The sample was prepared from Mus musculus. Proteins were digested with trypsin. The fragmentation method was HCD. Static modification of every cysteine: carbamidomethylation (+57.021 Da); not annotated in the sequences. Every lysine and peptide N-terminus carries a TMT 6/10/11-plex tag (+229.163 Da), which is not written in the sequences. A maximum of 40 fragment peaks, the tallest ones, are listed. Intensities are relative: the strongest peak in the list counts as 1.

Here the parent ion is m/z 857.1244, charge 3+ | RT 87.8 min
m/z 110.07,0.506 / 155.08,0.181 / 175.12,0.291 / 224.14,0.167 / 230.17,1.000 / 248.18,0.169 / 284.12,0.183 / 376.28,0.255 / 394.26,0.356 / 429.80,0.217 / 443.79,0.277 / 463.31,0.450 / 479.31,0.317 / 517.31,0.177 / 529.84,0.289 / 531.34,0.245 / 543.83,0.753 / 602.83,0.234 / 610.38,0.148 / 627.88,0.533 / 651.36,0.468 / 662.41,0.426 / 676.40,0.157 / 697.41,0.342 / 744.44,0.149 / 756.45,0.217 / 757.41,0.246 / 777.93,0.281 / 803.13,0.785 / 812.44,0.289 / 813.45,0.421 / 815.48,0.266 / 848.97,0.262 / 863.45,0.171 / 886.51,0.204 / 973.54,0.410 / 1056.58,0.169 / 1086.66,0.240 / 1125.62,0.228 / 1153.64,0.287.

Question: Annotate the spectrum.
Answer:
230.17	cleaved tag
543.83	b6^2+
627.88	b8-H3PO4^2+
973.54	y10
394.26	b3^2+
479.31	b5^2+
175.12	y1
1153.64	y12-CH4SO
443.79	b4^2+
815.48	y8
1086.66	b6
886.51	y9
517.31	y5
1056.58	y11-CH4SO
676.40	b9-H3PO4^2+
744.44	y7

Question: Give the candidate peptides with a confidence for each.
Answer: AKEVAEVS[Phospho]PM[Oxidation]SAANISIAAR
Posterior probability: 0.99

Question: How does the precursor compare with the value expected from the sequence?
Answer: The error is +4.9 ppm relative to the theoretical m/z of 857.1202.

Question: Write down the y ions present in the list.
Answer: y1, y5, y7, y8, y9 and y10.

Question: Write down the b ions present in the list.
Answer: b3, b4, b5 and b6.

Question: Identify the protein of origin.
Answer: Voltage-dependent N-type calcium channel subunit alpha-1B (Cacna1b, O55017), residues 738 to 757.